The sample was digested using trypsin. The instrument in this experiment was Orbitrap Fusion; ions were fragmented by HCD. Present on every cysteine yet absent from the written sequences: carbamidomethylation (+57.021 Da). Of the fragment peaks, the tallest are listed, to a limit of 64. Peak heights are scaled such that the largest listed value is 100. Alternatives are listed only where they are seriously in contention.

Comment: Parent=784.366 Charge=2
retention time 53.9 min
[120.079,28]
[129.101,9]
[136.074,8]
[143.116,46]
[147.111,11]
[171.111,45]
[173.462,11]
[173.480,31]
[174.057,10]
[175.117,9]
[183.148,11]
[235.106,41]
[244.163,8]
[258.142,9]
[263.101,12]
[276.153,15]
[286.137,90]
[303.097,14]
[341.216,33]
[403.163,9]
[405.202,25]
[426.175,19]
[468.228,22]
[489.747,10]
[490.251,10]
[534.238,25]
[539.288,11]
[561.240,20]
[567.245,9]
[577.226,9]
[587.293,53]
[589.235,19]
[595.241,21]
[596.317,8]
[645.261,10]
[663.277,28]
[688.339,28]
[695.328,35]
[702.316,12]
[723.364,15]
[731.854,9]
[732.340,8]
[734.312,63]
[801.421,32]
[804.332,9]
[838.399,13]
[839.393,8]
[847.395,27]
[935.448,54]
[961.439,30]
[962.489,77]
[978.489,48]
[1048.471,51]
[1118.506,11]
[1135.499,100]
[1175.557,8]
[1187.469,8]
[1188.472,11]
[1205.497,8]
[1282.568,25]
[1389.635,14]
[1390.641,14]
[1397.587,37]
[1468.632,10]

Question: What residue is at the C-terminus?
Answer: Residue: lysine (K).

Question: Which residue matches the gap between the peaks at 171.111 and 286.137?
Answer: For a gap of 115.026, the match is aspartate (D), with residue mass 115.027.

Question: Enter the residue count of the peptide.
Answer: Residues: 14.

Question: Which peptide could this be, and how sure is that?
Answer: {"VADFSSNLAEEEEK": "90%"}

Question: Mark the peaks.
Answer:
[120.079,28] [imm(F)]
[129.101,9] [y1-H2O]
[136.074,8] [unknown]
[143.116,46] [a2]
[147.111,11] [y1]
[171.111,45] [b2]
[173.462,11] [unknown]
[173.480,31] [unknown]
[174.057,10] [unknown]
[175.117,9] [unknown]
[183.148,11] [unknown]
[235.106,41] [int FS]
[244.163,8] [unknown]
[258.142,9] [a3]
[263.101,12] [int DF]
[276.153,15] [y2]
[286.137,90] [b3]
[303.097,14] [unknown]
[341.216,33] [unknown]
[403.163,9] [unknown]
[405.202,25] [unknown]
[426.175,19] [unknown]
[468.228,22] [unknown]
[489.747,10] [unknown]
[490.251,10] [unknown]
[534.238,25] [y4]
[539.288,11] [unknown]
[561.240,20] [unknown]
[567.245,9] [unknown]
[577.226,9] [unknown]
[587.293,53] [unknown]
[589.235,19] [unknown]
[595.241,21] [unknown]
[596.317,8] [unknown]
[645.261,10] [y5-H2O]
[663.277,28] [y5]
[688.339,28] [unknown]
[695.328,35] [unknown]
[702.316,12] [unknown]
[723.364,15] [unknown]
[731.854,9] [unknown]
[732.340,8] [unknown]
[734.312,63] [y6]
[801.421,32] [unknown]
[804.332,9] [unknown]
[838.399,13] [unknown]
[839.393,8] [unknown]
[847.395,27] [y7]
[935.448,54] [unknown]
[961.439,30] [y8]
[962.489,77] [unknown]
[978.489,48] [unknown]
[1048.471,51] [y9]
[1118.506,11] [unknown]
[1135.499,100] [y10]
[1175.557,8] [unknown]
[1187.469,8] [unknown]
[1188.472,11] [unknown]
[1205.497,8] [unknown]
[1282.568,25] [y11]
[1389.635,14] [unknown]
[1390.641,14] [unknown]
[1397.587,37] [y12]
[1468.632,10] [y13]

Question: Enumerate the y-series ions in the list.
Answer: y1, y2, y4, y5, y6, y7, y8, y9, y10, y11, y12 and y13.